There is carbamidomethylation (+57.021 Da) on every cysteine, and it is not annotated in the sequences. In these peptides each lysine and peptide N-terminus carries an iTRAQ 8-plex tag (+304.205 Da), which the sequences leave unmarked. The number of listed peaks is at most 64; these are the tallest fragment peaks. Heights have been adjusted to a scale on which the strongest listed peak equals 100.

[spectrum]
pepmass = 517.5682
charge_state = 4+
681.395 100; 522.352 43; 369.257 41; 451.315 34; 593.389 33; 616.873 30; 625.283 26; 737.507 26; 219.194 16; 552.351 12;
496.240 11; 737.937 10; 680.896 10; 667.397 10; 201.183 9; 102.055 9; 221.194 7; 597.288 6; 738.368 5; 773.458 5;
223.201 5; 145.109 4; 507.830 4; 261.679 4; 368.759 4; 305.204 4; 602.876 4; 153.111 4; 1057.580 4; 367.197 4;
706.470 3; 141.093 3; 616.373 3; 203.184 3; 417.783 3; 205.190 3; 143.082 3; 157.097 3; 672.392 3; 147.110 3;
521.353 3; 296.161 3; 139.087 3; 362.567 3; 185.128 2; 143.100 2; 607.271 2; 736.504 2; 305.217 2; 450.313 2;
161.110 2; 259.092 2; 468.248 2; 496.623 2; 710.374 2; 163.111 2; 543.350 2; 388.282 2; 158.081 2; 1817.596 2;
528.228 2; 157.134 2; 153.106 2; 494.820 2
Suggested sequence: KPPTAEEIAAK (confident, 99%)
PTMs: only the fixed ones | Chemical formula: C72[13C]21H159N22[15N]3O26 | Error: -3.2 ppm | Bond coverage: 8 of 10
Peak identities: imm. E (102.055); AA internal (143.082); IA-CO internal (157.134); IA internal (185.128); EE internal (259.092); y2^2+ (261.679); PPT internal (296.161); PPTA internal (367.197); b1^2+ (369.257); b2^2+ (417.783); y1 (451.315); PPTAE internal (496.240); b4-H2O^2+ (507.830); y2 (522.352); PTAEE internal (528.228); b5-H2O^2+ (543.350); b5^2+ (552.351); y3 (593.389); b6^2+ (616.873); PPTAEE internal (625.283); b7-H2O^2+ (672.392); b7^2+ (681.395); y4 (706.470); b1 (737.507); b8^2+ (737.937); b9^2+ (773.458)

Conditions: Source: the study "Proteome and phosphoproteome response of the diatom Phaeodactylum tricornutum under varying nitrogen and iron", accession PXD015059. The sample was taken from Phaeodactylum tricornutum. Sample conditions: material: cells; fraction: fraction 2. Run on LTQ Orbitrap Velos.